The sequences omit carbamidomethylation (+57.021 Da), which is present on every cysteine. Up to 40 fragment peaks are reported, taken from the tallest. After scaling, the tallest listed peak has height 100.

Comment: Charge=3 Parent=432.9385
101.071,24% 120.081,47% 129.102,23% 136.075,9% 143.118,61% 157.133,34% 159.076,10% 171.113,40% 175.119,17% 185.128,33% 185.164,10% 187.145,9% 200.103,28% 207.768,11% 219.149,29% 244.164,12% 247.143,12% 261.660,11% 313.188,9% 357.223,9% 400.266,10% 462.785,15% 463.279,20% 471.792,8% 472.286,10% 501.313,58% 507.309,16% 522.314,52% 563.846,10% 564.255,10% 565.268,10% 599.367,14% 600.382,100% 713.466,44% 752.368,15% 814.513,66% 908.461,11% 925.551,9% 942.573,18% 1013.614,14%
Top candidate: VALAQTLVTRPK - 99%
PTMs: none
Molecular formula: C58H105N17O16
Monoisotopic mass: 1295.7925 Da
Precursor mass error: +0.9 ppm
Bonds covered: 10 of 11
Protein: Sulfonate/nitrate/taurine ABC transporter ATPase (RAM_01300, A0A9R0NQI2)
Stretches of unproven order: P11-K12
Annotation:
| m/z | ion |
|---|---|
| 101.071 | immonium Q |
| 129.102 | y1-H2O |
| 143.118 | a2 |
| 157.133 | int(AL-CO) |
| 171.113 | b2 |
| 185.128 | int(AL) |
| 200.103 | int(AQ) |
| 244.164 | y2 |
| 313.188 | int(LAQ) |
| 357.223 | int(VTR) |
| 400.266 | y3 |
| 462.785 | y8-H2O^2 |
| 463.279 | y8-NH3^2 |
| 471.792 | y8^2 |
| 501.313 | y4 |
| 507.309 | y9^2 |
| 563.846 | y10^2 |
| 599.367 | y11^2 |
| 600.382 | y5 |
| 713.466 | y6 |
| 814.513 | y7 |
| 925.551 | y8-NH3 |
| 942.573 | y8 |
| 1013.614 | y9 |

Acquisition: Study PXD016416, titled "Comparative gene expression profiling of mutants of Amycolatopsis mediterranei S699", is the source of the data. The biological material was derived from Amycolatopsis mediterranei S699. Experimental condition: material: cells. Proteins were cut into peptides with trypsin. The instrument used was Q Exactive.